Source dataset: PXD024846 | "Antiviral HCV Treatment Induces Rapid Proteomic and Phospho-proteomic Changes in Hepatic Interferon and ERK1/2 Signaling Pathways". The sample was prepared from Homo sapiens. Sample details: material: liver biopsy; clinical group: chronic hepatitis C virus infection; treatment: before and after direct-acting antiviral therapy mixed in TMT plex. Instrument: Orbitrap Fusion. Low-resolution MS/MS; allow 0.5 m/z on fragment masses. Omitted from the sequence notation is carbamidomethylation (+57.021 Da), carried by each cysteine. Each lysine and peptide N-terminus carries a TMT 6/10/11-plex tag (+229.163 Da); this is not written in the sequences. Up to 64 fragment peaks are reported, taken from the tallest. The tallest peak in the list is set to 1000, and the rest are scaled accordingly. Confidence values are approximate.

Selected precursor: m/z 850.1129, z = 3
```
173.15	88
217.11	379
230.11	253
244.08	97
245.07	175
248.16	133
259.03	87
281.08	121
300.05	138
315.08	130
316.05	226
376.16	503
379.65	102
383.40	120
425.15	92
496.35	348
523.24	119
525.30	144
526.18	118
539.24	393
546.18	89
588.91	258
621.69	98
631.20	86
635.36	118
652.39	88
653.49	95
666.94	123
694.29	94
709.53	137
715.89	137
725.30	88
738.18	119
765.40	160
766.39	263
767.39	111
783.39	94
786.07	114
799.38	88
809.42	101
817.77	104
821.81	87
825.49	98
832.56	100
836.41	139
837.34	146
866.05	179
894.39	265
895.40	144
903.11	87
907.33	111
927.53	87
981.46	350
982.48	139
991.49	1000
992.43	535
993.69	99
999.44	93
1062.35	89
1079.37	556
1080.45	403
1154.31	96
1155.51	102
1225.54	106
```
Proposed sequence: LS[+79.9663]LAAAAGDPFAYPGAGGLYK, probability 0.99
Modifications: phosphorylation on S2 | Chemical formula: C110[13C]8H181N24[15N]2O34P | Monoisotopic mass: 2547.3180 Da | Matched intensity: 60% | Cleavages seen: 13 of 20 | Protein match: SRC kinase signaling inhibitor 1 (SRCIN1, Q9C0H9) | Protein's organism: Homo sapiens | Residues the ladder does not order: L1-A4, G8-D9, F11-Y13
Peaks accounted for: 376.16 y1 +K; 539.24 y2 +Y; 652.39 y3 +L; 766.39 y5 +GG; 837.34 y6 +A; 894.39 y7 +G; 991.49 y8 +P; 496.35 y8++; 821.81 y14++; 694.29 b4; 765.40 b5 +A; 836.41 b6 +A; 907.33 b7 +A; 1079.37 b9 +GD; 588.91 b10++ +P; 635.36 y3-NH3; 525.30 b3-H3PO4; 809.42 b7-H3PO4; 981.46 b9-H3PO4; 653.49 b11-H2O++; 315.08 a1; 1225.54 y10 or b11-H3PO4; 767.39 y5 M+1; 895.40 y7 M+1; 982.48 b9-H3PO4 M+1; 992.43 y8 M+1; 1080.45 b9 M+1